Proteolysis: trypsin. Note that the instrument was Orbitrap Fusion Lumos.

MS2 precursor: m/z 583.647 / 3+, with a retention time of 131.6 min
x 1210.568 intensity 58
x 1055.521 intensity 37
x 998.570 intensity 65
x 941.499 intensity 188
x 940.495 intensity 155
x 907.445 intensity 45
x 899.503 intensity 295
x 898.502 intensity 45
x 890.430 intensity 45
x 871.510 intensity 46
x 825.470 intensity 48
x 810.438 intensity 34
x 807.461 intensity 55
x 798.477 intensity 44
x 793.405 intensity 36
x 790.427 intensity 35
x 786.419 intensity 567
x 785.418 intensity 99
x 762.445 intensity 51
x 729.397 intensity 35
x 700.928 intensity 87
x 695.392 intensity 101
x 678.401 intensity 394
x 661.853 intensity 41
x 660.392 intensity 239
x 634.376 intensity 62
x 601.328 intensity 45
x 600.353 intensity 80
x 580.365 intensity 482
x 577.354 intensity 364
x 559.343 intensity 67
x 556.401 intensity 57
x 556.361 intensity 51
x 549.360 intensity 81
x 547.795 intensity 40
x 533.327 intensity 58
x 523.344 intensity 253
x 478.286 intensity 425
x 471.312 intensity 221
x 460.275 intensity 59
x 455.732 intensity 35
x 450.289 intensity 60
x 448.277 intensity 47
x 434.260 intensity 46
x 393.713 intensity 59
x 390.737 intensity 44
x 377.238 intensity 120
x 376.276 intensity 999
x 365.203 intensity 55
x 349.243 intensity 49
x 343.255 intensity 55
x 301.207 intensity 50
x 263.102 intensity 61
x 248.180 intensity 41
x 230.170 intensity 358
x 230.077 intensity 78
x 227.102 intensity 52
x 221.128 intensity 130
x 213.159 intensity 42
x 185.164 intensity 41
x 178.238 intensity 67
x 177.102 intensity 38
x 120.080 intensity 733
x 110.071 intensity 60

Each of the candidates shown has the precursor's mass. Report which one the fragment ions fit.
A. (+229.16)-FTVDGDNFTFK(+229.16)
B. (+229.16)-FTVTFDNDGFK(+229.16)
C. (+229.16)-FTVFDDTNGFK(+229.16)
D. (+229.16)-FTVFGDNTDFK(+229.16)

B = (+229.16)-FTVTFDNDGFK(+229.16). A count of matched b and y ions gives 5 for A, 10 for B, 7 for C and 5 for D.

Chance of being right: 99%
Peak identities: 120.08 imm(F), 230.08 int DN, 230.17 tag ion, 263.10 int FD, 349.24 a1+, 376.28 y1+, 377.24 b1+, 450.29 a2+, 460.28 b2-H2O+, 478.29 b2+, 523.34 y2+, 549.36 a3+, 559.34 b3-H2O+, 577.35 b3+, 580.37 y3+, 660.39 b4-H2O+, 678.40 b4+, 695.39 y4+, 807.46 b5-H2O+, 825.47 b5+, 940.50 b6+